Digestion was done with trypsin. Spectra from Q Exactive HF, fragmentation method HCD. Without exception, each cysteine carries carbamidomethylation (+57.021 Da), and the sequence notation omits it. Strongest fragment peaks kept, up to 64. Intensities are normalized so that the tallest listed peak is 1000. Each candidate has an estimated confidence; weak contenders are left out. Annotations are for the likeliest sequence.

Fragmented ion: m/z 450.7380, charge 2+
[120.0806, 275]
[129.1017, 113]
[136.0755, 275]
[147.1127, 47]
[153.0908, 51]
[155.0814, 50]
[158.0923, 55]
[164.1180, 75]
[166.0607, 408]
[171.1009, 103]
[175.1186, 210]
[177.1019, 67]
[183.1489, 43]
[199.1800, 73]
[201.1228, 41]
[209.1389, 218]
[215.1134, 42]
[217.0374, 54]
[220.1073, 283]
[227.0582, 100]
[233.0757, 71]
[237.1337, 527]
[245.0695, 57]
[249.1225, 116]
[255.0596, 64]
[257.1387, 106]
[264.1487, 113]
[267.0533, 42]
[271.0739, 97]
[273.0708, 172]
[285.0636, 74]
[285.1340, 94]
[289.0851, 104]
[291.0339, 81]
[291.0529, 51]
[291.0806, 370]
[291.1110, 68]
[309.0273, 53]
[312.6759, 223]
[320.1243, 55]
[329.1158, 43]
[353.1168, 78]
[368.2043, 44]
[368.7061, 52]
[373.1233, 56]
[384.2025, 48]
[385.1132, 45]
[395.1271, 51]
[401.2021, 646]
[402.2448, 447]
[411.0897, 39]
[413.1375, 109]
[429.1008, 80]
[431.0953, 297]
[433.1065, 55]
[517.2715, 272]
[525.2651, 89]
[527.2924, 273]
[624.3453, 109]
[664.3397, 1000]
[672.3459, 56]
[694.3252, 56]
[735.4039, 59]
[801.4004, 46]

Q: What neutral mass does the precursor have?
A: Computed: 899.461 Da. Method: (m/z − 1.00728) × 2.

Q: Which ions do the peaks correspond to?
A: 175.1186 = y1 | 402.2448 = y4 | 517.2715 = y5 | 664.3397 = y6 | 801.4004 = y7 | 401.2021 = y7²⁺ | 237.1337 = b2 | 384.2025 = b3 | 158.0923 = y1-NH3 | 215.1134 = y2-NH3 | 209.1389 = a2 | 257.1387 = internal HF-CO | 285.1340 = internal HF | 320.1243 = internal FDG | 120.0806 = imm F

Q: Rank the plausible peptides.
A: VHFDGLGR, probability 0.99